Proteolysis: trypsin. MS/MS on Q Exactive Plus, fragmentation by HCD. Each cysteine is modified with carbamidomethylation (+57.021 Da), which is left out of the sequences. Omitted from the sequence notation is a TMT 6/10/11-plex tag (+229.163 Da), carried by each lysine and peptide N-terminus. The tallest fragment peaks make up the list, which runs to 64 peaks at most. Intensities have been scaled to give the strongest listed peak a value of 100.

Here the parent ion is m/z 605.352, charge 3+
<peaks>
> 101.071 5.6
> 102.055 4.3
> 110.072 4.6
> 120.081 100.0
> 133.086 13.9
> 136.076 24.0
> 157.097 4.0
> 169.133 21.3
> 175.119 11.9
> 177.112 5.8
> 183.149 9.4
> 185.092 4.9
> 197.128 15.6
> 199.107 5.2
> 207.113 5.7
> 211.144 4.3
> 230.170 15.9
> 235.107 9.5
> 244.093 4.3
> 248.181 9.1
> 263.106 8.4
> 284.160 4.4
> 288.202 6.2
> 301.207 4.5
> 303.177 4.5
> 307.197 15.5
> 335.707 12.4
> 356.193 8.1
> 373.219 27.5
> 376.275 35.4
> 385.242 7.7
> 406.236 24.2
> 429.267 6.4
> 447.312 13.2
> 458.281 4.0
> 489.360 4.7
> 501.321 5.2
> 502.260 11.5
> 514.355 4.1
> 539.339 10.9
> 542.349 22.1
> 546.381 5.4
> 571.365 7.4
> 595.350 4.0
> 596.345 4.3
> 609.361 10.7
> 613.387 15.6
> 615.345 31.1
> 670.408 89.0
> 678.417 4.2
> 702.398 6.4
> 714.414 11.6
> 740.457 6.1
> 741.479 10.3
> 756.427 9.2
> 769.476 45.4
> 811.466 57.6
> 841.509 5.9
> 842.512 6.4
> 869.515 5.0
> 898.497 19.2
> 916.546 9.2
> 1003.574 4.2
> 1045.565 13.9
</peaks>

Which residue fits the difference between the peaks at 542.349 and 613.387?
They sit 71.038 apart, and that matches alanine (A) (residue mass 71.037).

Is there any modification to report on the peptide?
Negative.

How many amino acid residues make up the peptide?
Length: 16 residues.

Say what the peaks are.
- 175.119: y1
- 373.219: y3
- 502.260: y4
- 615.345: y5
- 714.414: y6
- 811.466: y7
- 406.236: y7++
- 898.497: y8
- 1045.565: y9
- 301.207: b1
- 429.267: b3
- 542.349: b4
- 613.387: b5
- 670.408: b6
- 769.476: b7
- 916.546: b8
- 1003.574: b9
- 356.193: y3-NH3
- 514.355: a4
- 741.479: a7
- 157.097: internal-GV
- 169.133: internal-PV-CO
- 185.092: internal-SP
- 197.128: internal-PV
- 199.107: internal-PT
- 207.113: internal-FS-CO
- 235.107: internal-FS
- 284.160: internal-SPV
- 102.055: imm E
- 120.081: imm F
- 230.170: cleaved tag

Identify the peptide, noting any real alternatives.
AAGLAGVFSPVLEPTR
Probability: 0.99

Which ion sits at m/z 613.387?
m/z 613.387 is assigned as b5, that is, the first 5 residues (AAGLA), charge 1+.

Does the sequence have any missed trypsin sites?
Missed cleavages: none.

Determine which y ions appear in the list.
y1, y3, y4, y5, y6, y7, y8 and y9.

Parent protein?
4Fe-4S binding protein (E8L03_17330, A0ABX6NJ06), residues 404 to 419 (other genes whose proteins hold it: 1).